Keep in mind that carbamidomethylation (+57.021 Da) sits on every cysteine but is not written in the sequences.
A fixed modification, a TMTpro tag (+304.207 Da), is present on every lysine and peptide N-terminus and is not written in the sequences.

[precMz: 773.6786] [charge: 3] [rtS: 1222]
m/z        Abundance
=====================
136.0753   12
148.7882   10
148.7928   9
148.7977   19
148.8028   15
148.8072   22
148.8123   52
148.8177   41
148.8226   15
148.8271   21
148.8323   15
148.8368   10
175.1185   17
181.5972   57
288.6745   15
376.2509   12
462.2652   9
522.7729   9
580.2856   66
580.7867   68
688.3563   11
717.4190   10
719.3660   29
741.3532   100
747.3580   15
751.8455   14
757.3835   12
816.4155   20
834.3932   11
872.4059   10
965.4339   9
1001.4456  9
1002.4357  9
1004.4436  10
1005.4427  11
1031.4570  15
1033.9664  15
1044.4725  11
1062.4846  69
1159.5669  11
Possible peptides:
1. RDEQAAS(+79.97)DPMDQETVSR (prob. 99%)
PTMs: phosphorylation on S7 | Precursor error: -1.3 ppm | Backbone bonds with an ion: 7 of 16 | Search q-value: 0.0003 | Protein match: Protein MON2 homolog (Mon2, Q80TL7) | Position in protein: 528-544 | Precursor neutral mass: 2318.014 Da | Residues whose order the peaks leave open: R1-D2, E3-D8, Q12-E13, T14-S16
Fragment ions: 175.1185 (y1 +R) | 462.2652 (y4 +TVS) | 719.3660 (y6 +QE) | 834.3932 (y7 +D) | 965.4339 (y8 +M) | 1062.4846 (y9 +P) | 288.6745 (b2^2 +RD) | 1044.4725 (y9-H2O) | 688.3563 (b3-NH3) | 816.4155 (b4-NH3) | 522.7729 (b7-H3PO4^2) | 1159.5669 (b8-H3PO4) | 580.2856 (b8-H3PO4^2) | 751.8455 (b11-H3PO4^2) | 580.7867 (b8-H3PO4^2 M+1)

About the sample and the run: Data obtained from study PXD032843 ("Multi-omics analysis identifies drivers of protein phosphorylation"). The origin of the sample is Mus musculus. Digestion was done with trypsin. The peptide ions were fragmented by HCD.